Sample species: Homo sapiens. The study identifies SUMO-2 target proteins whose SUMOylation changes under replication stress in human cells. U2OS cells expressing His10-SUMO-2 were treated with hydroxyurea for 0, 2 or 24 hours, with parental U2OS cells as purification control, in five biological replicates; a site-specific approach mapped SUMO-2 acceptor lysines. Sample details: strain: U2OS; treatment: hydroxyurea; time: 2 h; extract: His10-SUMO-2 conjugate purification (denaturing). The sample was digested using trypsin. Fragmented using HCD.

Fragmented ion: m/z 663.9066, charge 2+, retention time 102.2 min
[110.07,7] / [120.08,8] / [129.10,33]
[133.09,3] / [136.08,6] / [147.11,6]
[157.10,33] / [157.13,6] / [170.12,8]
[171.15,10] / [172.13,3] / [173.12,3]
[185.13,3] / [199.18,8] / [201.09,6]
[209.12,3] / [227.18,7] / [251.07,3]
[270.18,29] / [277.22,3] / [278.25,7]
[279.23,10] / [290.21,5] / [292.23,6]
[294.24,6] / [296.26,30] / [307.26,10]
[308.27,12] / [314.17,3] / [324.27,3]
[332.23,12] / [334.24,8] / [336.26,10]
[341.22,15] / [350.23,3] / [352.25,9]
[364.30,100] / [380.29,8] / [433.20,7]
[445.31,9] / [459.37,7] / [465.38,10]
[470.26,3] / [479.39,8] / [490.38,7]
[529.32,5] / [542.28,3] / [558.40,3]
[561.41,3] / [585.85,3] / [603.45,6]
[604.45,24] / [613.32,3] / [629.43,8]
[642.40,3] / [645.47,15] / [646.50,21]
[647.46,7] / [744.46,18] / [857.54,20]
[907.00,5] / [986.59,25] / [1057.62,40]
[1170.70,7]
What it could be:
1. [+43.0058]-LLAELDAIIGKK - firm
Modified residues: carbamylation on the N-terminus | Theoretical neutral mass: 1325.7919 Da | Mass error: +5.1 ppm | Bond coverage: 10 of 11 | Stretches of unproven order: G10-K11
Explained peaks: 129.10 [a1], 147.11 [y1], 157.10 [b1], 270.18 [b2], 314.17 [internal-LAE], 332.23 [y3], 341.22 [b3], 445.31 [y4], 470.26 [b4], 529.32 [y10++], 558.40 [y5], 585.85 [y11++], 629.43 [y6], 744.46 [y7], 857.54 [y8], 986.59 [y9], 1057.62 [y10], 1170.70 [y11]